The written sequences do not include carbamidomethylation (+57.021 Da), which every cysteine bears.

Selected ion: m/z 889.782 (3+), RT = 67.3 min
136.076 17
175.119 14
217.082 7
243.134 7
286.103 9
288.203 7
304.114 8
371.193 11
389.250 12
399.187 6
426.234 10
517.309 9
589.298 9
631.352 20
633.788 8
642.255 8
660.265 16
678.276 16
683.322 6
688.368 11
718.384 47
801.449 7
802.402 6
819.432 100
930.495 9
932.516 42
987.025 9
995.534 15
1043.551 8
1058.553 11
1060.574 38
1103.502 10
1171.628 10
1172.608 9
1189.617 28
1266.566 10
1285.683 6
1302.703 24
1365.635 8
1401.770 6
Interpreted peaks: nothing assigned
Hits: none found
Measured neutral mass: 2666.324 Da

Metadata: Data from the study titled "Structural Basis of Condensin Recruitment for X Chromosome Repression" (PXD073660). Sampled organism(s): Caenorhabditis elegans. Protein digestion was performed with trypsin. These spectra were measured on Orbitrap Ascend.